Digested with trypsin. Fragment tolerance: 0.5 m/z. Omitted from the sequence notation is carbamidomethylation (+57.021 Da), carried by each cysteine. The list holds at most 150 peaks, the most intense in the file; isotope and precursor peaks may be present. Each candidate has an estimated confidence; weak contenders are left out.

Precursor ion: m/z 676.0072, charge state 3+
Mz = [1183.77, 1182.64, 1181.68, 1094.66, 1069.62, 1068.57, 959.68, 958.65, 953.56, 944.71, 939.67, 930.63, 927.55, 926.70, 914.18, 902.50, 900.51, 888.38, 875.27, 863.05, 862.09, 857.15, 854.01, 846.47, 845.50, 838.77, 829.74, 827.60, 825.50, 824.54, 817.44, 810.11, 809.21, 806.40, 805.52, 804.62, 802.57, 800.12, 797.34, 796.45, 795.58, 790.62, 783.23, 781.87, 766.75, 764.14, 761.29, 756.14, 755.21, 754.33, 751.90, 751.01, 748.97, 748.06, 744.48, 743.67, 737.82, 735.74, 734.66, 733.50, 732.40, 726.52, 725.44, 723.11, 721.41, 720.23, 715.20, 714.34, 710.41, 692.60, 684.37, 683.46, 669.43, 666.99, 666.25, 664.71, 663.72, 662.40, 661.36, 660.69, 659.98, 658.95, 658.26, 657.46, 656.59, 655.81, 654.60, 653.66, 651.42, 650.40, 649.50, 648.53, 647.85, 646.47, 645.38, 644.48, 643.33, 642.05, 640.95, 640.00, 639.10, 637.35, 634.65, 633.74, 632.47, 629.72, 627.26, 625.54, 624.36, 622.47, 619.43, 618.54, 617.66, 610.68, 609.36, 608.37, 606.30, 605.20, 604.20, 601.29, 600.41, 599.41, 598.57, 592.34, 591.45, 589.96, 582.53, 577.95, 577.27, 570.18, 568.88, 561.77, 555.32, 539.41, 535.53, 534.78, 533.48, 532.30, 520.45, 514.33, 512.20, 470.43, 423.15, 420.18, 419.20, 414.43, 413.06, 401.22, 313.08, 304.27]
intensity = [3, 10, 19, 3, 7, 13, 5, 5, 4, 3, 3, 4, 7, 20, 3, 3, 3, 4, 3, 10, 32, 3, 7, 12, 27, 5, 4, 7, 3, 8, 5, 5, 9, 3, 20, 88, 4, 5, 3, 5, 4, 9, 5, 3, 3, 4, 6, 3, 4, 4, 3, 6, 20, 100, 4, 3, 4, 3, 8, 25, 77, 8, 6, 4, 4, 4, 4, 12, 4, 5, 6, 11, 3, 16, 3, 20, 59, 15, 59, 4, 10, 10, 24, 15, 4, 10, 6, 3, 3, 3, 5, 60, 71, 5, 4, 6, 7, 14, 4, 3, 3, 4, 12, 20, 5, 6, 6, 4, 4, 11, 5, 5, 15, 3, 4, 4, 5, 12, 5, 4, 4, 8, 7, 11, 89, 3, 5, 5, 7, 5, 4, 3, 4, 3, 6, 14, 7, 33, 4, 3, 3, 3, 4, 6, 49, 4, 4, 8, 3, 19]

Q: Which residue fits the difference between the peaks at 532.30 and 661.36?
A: They sit 129.06 apart, and that matches glutamate (E) (residue mass 129.04).

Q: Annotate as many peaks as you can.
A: y2+ at 304.27; y3-H2O+ at 401.22; y3+ at 419.20; y3+ iso1 at 420.18; y4+ at 532.30; y4+ iso1 at 533.48; b9++ at 534.78; b5+ at 539.41; b10++ at 591.45; b11++ at 647.85; y5+ at 661.36; y5+ iso1 at 662.40; b12++ at 683.46; y6-H2O+ at 714.34; y6-H2O+ iso1 at 715.20; b6+ at 725.44; y6+ at 732.40; y6+ iso1 at 733.50; b13++ at 748.06; b14++ at 804.62; y13++ at 809.21; b7+ at 824.54; b7+ iso1 at 825.50; y7+ at 845.50; y7+ iso1 at 846.47; b15++ at 862.09; b16++ or y16-H2O++ at 926.70; y8+ at 958.65; b9+ at 1068.57; b10+ at 1181.68; b10+ iso1 at 1182.64

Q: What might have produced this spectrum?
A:
1. RGVPEWVDELLAELDER (99%)

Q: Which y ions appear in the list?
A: y2, y3, y4, y5, y6, y7, y8 and y13.

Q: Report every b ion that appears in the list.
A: b5, b6, b7, b9, b10, b11, b12, b13, b14 and b15.

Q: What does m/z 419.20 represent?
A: The ion y3+ accounts for m/z 419.20: the last 3 residues (DER), charge 1+.